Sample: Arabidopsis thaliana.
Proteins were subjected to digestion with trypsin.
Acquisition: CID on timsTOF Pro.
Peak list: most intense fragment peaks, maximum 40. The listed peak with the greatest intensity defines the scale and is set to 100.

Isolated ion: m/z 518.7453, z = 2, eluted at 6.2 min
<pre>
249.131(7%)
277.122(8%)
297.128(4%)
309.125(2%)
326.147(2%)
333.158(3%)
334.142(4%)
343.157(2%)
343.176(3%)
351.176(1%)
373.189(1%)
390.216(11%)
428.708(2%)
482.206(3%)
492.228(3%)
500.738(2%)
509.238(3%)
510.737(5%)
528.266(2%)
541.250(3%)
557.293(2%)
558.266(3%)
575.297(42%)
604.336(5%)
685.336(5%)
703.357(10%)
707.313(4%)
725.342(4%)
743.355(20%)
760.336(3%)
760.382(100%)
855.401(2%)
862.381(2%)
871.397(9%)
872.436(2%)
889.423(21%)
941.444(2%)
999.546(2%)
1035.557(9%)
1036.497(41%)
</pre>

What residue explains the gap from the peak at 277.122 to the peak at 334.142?
The match is glycine (G): gap 57.020, residue mass 57.021.

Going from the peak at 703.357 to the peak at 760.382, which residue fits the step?
The gap amounts to 57.025; the matching residue is glycine (G) at residue mass 57.021.

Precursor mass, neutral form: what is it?
1035.476 Da = 2 × (m/z − 1.00728).

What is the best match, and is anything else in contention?
FEGQGQSQR (confident)

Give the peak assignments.
y3 = 390.216 | y5 = 575.297 | y6 = 703.357 | y7 = 760.382 | y8 = 889.423 | b2 = 277.122 | b3 = 334.142 | b8 = 862.381 | y3-NH3 = 373.189 | y5-NH3 = 558.266 | y6-H2O++ = 343.176 | y7-NH3 = 743.355 | precursor = 1036.497

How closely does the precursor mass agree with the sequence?
Using the theoretical m/z of 518.7440, one obtains an error of +2.6 ppm.

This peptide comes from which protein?
12S seed storage protein CRA1 (CRA1, P15455), residues 126 to 134; the same sequence is also encoded elsewhere (other genes: 5).

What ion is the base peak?
It is y7 at m/z 760.382: the last 7 residues (GQGQSQR), charge 1+.